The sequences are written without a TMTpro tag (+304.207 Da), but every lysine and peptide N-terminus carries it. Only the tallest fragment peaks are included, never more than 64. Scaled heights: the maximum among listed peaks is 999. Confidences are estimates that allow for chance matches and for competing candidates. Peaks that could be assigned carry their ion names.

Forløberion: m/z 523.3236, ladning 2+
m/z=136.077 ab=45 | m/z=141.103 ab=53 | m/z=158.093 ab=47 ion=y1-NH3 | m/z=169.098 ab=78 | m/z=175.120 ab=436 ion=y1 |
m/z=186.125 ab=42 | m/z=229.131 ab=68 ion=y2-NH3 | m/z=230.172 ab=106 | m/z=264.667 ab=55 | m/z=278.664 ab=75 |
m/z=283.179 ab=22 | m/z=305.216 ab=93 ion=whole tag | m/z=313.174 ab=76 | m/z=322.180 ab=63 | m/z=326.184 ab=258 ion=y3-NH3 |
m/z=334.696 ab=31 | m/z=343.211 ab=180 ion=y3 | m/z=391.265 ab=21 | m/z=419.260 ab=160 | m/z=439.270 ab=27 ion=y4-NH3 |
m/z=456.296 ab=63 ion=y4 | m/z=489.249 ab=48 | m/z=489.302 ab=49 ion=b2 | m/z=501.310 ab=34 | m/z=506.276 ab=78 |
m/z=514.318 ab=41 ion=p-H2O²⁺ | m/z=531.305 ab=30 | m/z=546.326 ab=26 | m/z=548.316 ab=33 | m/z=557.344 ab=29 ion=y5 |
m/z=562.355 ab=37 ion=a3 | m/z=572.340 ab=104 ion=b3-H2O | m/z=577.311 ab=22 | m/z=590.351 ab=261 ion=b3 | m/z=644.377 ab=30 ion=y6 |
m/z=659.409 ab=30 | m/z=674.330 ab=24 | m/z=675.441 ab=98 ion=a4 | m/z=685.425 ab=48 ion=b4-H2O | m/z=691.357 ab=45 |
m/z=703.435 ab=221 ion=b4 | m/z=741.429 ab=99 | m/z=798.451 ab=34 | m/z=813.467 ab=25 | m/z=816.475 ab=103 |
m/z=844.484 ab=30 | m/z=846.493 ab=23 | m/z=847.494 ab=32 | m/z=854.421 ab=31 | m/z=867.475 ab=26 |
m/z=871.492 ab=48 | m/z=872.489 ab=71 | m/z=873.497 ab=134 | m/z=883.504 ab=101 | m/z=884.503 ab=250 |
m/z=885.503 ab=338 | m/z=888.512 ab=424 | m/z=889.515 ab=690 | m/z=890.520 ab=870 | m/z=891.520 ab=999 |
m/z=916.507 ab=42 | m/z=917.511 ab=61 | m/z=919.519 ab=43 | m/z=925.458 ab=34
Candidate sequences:
- PSTLPAR (likely)
Neutral mass: 1044.633 Da

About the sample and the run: Source species: Mus musculus. Sample conditions: run type: fraction series; material: cerebellum; fraction: 64. Protease for the digest: trypsin. The mass spectrometer used was Orbitrap Exploris 480, with HCD as the fragmentation method.